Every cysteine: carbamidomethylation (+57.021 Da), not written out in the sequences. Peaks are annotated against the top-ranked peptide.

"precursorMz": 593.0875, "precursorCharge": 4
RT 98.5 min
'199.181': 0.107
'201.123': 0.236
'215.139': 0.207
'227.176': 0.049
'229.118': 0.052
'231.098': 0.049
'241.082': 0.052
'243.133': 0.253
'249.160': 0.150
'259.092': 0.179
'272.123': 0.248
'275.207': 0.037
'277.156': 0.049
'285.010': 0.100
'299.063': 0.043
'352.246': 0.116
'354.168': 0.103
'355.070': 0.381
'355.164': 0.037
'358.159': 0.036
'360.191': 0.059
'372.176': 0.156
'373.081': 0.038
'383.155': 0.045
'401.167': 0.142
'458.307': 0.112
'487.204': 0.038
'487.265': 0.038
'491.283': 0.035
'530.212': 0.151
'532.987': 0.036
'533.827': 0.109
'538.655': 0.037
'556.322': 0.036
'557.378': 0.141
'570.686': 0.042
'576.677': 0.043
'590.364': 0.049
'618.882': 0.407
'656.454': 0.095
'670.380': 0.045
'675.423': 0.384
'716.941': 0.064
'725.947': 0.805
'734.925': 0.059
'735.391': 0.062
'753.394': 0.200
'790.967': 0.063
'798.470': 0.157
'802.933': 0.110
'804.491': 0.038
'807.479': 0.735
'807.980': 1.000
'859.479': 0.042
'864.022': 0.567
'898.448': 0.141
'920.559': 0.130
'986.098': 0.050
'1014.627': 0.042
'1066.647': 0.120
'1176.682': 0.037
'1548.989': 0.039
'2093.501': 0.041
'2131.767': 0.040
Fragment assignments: 199.181 (IL-28 internal) | 201.123 (LS internal) | 215.139 (TL internal) | 227.176 (IL internal) | 231.098 (EE-28 internal) | 241.082 (EE-18 internal) | 243.133 (LE internal) | 249.160 (LY-28 internal) | 259.092 (EE internal) | 272.123 (b_2) | 275.207 (y_2) | 277.156 (LY internal) | 354.168 (LEE-18 internal) | 372.176 (LEE internal) | 383.155 (b_3-18) | 401.167 (b_3) | 530.212 (b_4) | 533.827 (y_9^2+) | 538.655 (y_14^3+) | 590.364 (y_10^2+) | 618.882 (y_11^2+) | 675.423 (y_12^2+) | 716.941 (y_13-18^2+) | 725.947 (y_13^2+) | 798.470 (y_14-18^2+) | 807.479 (y_14^2+) | 807.980 (y_14^2+ M+1) | 864.022 (y_15^2+) | 920.559 (y_16^2+) | 1066.647 (y_9)
Interpretation: [Carbamyl]-DLEEILYTLGLHLSRAQVKK
ID confidence: very high
Calculated mass: 2368.3114 Da
Intensity explained: 73%
Protein: Cell division cycle and apoptosis regulator protein 1 (CCAR1, Q8IX12)
Order taken from the database: D1-L2, H12-V18

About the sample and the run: The sample under study is from Homo sapiens. The sample: strain: U2OS; treatment: hydroxyurea; time: 24 h; extract: His10-SUMO-2 conjugate purification (denaturing). The protease used was trypsin. Fragmented by HCD.